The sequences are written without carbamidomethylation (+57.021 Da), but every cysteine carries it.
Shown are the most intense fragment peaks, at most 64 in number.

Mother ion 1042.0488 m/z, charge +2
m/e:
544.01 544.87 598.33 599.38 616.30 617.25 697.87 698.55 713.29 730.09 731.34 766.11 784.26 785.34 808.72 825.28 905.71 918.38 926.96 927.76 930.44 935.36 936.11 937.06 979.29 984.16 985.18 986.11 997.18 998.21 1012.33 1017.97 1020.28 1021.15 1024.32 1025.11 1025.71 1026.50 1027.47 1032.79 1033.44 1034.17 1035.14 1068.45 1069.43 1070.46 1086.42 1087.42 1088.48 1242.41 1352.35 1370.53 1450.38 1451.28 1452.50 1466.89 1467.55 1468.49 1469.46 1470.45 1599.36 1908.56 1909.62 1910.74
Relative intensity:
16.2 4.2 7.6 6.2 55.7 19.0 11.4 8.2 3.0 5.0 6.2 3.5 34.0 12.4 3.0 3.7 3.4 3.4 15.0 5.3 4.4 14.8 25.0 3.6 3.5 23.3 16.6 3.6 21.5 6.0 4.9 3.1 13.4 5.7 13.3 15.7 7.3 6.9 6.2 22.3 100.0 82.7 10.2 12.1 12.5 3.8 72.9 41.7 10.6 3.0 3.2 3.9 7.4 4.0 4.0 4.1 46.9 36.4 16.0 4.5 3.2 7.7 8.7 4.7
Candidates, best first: {"NVPGVSASLGDAQRDQVTIR": "high, 99%"}
Molecular formula: C86H147N29O31
Mass error: +0.6 ppm
Intensity explained: 41%
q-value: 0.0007
Measured neutral mass: 2082.083 Da
Identified fragments:
y5-H2O 598.33
y5 616.30
y5 13C 617.25
y6-H2O 713.29
y6 731.34
y15++ 808.72
b9 825.28
y18++ 935.36
b11-H2O 979.29
b11 997.18
b11 13C 998.21
prec-H2O++ 1032.79
b12 1068.45
y9-NH3 1069.43
y9-NH3 13C 1070.46
y9 1086.42
y9 13C 1087.42
b15 1467.55
b15 13C 1468.49

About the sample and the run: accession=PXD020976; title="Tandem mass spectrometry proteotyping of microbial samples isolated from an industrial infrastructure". Microbial isolates from water of two industrial radionuclide storage pools were cultured and identified by tandem mass spectrometry proteotyping (phylopeptidomics). Each isolate proteome was analysed to determine its taxonomy, with no experimental comparison between conditions. enzyme=trypsin. MS used: LTQ Orbitrap. Fragments were measured at unit resolution, so match them within 0.5 m/z.